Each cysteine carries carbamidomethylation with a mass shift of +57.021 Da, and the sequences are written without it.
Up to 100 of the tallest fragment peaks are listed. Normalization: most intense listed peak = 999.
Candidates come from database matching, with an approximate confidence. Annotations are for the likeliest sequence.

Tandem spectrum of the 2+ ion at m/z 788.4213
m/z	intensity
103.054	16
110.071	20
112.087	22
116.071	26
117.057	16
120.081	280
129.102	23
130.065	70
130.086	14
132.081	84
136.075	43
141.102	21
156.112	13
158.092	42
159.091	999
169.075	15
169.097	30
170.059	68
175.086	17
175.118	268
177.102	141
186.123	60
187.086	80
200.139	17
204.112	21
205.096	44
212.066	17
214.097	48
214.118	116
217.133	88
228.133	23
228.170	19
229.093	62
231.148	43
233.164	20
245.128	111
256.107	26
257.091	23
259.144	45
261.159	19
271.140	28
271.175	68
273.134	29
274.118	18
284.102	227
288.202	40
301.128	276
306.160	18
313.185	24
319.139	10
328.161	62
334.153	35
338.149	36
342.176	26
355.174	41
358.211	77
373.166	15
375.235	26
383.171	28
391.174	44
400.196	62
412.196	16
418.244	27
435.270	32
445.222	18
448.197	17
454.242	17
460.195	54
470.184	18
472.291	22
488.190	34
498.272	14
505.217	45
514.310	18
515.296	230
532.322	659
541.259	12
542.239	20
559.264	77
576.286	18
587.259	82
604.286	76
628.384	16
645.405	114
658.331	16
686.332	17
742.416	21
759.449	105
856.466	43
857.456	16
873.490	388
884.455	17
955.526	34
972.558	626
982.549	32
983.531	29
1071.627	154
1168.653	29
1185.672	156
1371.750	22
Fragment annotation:
y1+ +R	175.118
y2+ +L	288.202
y3+ +F	435.270
y4+ +P	532.322
y5+ +I	645.405
y6+ +N	759.449
y7+ +N	873.490
y8+ +V	972.558
y9+ +V	1071.627
y10+ +N	1185.672
y11+ +W	1371.750
b2+ +GF	205.096
b3+ +W	391.174
b4+ +N	505.217
b5+ +V	604.286
y1-NH3+	158.092
y2-NH3+	271.175
y3-NH3+	418.244
y4-H2O+	514.310
y4-NH3+	515.296
y5-NH3+	628.384
y6-NH3+	742.416
y7-NH3+	856.466
y8-NH3+	955.526
y10-NH3+	1168.653
b2-H2O+	187.086
b3-H2O+	373.166
b4-NH3+	488.190
b5-NH3+	587.259
b6-NH3+	686.332
a2+	177.102
a5+	576.286
int NV-CO	186.123
int NI-CO	200.139
int NV	214.118
int PF-CO	217.133
int NI	228.133
int NN	229.093
int FL-CO	233.164
int PF	245.128
int FL	261.159
int WN-CO	273.134
int WN	301.128
int FW-CO	306.160
int NVV	313.185
int VNN	328.161
int FW	334.153
int NNI	342.176
int IPF	358.211
int WNV	400.196
int FWN	448.197
imm(R-NH3)	112.087
imm(F)	120.081
imm(W)	159.091
Peptide: GFWNVVNNIPFLR (0.99)
Cleavages seen: 11 of 12
Source protein: Prostaglandin G/H synthase 2 (PTGS2, P35354)
Protein positions: 83-95
Organism: Homo sapiens
Measured neutral mass: 1574.828 Da
Order not fixed by the main ion series: G1-F2

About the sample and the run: The sample material stems from Homo sapiens. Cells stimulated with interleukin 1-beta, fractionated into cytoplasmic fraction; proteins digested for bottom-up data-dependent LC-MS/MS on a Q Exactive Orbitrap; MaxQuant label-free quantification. Experimental condition: strain: HUVEC (primary human umbilical vein endothelial cells); material: endothelial cells; treatment: interleukin 1-beta; extract: cytoplasmic fraction; method: Q Exactive, data-dependent acquisition, label-free. Digestion: trypsin. Fragmentation used: HCD.